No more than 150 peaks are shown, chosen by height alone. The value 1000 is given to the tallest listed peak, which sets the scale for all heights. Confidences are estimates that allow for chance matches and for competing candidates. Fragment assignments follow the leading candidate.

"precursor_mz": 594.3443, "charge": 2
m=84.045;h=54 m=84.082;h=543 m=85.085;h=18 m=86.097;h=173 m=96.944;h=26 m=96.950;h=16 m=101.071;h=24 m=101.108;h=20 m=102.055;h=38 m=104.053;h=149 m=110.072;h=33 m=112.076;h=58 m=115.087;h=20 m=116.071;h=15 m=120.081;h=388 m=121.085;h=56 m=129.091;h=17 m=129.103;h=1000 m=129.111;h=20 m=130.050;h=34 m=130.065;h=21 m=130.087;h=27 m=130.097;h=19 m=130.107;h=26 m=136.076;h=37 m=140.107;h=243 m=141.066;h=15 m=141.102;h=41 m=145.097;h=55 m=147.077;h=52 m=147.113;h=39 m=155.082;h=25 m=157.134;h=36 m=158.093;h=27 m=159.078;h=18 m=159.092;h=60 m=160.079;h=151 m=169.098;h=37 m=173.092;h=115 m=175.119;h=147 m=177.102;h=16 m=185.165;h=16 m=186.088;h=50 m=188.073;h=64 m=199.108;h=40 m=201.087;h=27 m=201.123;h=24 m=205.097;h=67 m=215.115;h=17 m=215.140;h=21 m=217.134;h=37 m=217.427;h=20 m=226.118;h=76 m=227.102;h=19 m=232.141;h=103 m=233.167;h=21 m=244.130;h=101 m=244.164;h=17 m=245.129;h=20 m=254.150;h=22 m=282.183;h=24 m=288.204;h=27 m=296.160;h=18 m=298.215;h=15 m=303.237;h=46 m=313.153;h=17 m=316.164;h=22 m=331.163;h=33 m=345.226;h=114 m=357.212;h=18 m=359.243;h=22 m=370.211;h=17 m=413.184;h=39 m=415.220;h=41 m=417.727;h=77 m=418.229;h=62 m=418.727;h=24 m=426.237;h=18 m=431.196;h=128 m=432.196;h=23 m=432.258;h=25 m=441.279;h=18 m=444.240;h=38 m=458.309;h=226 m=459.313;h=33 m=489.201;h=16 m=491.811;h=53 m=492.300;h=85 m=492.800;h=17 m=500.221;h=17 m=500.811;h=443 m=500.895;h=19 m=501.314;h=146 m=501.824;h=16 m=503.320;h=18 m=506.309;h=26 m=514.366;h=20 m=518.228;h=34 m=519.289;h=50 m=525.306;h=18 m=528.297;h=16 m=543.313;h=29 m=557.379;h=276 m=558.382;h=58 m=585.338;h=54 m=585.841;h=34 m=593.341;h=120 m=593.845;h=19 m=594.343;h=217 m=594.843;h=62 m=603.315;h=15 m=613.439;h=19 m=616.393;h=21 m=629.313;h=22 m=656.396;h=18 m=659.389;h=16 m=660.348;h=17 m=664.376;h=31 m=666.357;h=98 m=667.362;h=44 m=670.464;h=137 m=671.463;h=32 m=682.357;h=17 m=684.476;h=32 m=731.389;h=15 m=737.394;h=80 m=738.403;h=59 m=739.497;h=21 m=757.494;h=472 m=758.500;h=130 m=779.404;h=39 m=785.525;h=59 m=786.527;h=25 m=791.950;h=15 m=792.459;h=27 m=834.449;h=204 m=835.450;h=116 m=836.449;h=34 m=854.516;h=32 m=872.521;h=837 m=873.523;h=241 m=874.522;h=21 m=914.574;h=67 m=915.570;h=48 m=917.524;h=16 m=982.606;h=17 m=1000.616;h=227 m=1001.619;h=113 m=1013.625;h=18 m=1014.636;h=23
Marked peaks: nothing assigned
Possible identities: unidentified

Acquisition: Species sampled: Homo sapiens. Sample details: strain: U2OS; material: cells (histone gel bands from total extract). Protease used: trypsin. Instrument: Q Exactive HF, HCD.